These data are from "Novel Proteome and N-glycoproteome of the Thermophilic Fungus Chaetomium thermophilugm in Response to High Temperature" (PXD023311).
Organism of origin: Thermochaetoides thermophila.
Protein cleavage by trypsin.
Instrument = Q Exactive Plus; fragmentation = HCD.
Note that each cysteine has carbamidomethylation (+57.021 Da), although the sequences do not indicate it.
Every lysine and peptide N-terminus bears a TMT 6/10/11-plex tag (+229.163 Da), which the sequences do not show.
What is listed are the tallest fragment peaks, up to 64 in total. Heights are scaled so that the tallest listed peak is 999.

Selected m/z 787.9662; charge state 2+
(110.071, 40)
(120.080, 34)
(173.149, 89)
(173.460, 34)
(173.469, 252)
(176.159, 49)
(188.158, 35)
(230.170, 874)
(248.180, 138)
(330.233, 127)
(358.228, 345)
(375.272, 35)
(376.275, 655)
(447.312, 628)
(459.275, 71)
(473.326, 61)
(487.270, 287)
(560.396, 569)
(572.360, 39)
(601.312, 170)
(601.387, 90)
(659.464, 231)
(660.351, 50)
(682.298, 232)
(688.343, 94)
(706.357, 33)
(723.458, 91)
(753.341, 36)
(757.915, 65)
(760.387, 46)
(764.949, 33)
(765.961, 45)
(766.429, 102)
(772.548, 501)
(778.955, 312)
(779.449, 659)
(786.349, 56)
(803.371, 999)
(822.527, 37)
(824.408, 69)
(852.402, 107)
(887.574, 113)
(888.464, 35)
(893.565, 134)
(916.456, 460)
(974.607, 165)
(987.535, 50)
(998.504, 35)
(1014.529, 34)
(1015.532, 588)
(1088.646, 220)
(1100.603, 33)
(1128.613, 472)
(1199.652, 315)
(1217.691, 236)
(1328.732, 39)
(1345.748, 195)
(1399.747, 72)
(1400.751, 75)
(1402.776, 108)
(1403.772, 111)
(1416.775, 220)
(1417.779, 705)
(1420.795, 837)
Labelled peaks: 376.275 y1 | 447.312 y2 | 560.396 y3 | 659.464 y4 | 772.548 y5 | 887.574 y6 | 974.607 y7 | 1088.646 y8 | 1217.691 y9 | 358.228 b1 | 487.270 b2 | 601.312 b3 | 688.343 b4 | 803.371 b5 | 916.456 b6 | 1015.532 b7 | 1128.613 b8 | 1199.652 b9 | 786.349 b5-NH3 | 998.504 b7-NH3 | 330.233 a1 | 459.275 a2 | 660.351 a4 | 888.464 a6 | 987.535 a7 | 778.955 precursor-H2O²⁺ | 779.449 precursor-NH3²⁺ | 230.170 tag ion
Best hit: QENSDLVLAK (confidence 0.90)
Modified residues: only the fixed ones
Elemental formula: C63[13C]8H121N15[15N]2O22
Theoretical neutral mass: 1573.9081 Da
Precursor error: +6.2 ppm
Share of listed intensity explained: 68%
Bond coverage: 9 of 9
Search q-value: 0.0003
Source protein: S-methyl-5'-thioadenosine phosphorylase (CTHT_0044080, G0S904)
Protein positions: 262-271